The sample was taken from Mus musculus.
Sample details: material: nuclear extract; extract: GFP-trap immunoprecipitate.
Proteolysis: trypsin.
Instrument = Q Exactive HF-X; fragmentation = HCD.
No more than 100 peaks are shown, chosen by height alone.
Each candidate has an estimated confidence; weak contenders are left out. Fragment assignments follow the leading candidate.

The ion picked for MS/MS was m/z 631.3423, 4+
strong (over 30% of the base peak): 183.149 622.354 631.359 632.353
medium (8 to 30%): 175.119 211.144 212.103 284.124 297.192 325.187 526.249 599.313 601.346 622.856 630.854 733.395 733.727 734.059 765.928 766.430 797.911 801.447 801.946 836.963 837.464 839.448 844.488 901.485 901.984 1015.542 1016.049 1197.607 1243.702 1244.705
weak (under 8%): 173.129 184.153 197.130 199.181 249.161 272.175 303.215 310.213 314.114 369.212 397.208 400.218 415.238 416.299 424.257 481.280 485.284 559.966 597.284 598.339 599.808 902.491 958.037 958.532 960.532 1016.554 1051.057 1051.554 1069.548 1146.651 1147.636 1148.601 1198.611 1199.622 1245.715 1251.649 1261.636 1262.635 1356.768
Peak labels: y11^2 (622.354), internal PI-CO (183.149), b3 (212.103), a4 (297.192), y11^2 iso1 (622.856), y21^3 iso1 (733.727), y21^3 (733.395), y11 (1243.702), y14^2 (765.928), y16^2 (836.963), internal PAD (284.124), y15^2 (801.447), y14^2 iso1 (766.430), y16^2 iso1 (837.464), y21^3 iso2 (734.059), y11 iso1 (1244.705), y17^2 (901.485), y15^2 iso1 (801.946), internal PADLE (526.249), y17^2 iso1 (901.984), internal PI (211.144), b4 (325.187), y19^2 (1015.542), y7 (844.488), y19^2 iso1 (1016.049), internal PADLEA (597.284), internal IPAD (397.208), y17^2 iso2 (902.491), y20^2 iso1 (1051.554), y19^2 iso2 (1016.554), y18^2 iso1 (958.532), y3 (416.299), y20^2 (1051.057), y18^2 (958.037), y11 iso2 (1245.715), internal PI-CO iso1 (184.153), internal PSSK (400.218), y11^3 (415.238), y2 (303.215), y10 (1146.651), b14-H2O (1261.636), b14-H2O iso1 (1262.635)
Matches:
- GGPIPADLEAASSLPSSKEVAELRK	99%
Mods: none
Monoisotopic mass: 2521.3388 Da
Intensity explained: 63%
Backbone bonds with an ion: 14 of 24
From protein: Mitotic spindle assembly checkpoint protein MAD1 (Mad1l1, Q9WTX8)
Residues: 581-605